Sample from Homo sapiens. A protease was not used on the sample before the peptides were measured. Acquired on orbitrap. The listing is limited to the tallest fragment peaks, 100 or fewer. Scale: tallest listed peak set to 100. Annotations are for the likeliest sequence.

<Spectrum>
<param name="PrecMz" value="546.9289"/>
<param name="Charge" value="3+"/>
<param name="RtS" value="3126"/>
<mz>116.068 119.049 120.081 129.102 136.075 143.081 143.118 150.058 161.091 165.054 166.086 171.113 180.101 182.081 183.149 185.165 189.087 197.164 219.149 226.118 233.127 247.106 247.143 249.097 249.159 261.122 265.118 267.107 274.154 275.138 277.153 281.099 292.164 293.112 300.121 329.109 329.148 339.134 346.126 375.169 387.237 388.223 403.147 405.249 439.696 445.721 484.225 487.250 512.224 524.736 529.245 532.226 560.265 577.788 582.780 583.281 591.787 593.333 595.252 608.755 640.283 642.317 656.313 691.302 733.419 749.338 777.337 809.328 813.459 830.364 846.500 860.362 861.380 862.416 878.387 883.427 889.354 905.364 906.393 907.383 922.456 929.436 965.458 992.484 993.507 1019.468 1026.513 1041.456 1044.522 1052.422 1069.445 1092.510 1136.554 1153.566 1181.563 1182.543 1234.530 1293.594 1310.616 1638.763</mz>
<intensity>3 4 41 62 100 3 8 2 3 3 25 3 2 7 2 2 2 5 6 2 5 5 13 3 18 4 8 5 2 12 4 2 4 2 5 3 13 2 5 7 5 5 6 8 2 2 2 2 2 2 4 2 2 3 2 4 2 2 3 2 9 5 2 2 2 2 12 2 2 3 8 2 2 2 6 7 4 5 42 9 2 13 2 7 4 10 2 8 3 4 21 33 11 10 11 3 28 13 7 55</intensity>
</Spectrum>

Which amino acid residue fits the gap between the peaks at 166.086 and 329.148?
A difference of 163.062 is observed; it matches tyrosine (Y), residue mass 163.063.

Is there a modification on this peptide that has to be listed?
No.

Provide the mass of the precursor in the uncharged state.
The m/z less the proton mass (1.00728), all multiplied by 3, is 1637.765 Da.

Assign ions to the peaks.
120.081	imm(F)
136.075	imm(Y)
166.086	y1
274.154	b2-H2O
275.138	b2-NH3
292.164	b2
329.148	y2
387.237	b3-H2O
388.223	b3-NH3
405.249	b3
512.224	int(PYNH)
532.226	int(HQHE)
582.780	b9-NH3++
595.252	y4
608.755	y9-H2O++
640.283	int(PYNHQ)
777.337	int(PYNHQH)
860.362	y6
1026.513	b8-H2O
1044.522	b8
1181.563	b9
1234.530	y9
1293.594	b10-NH3
1310.616	b10
1638.763	parent

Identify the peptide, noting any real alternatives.
KYLPYNHQHEYF (very high)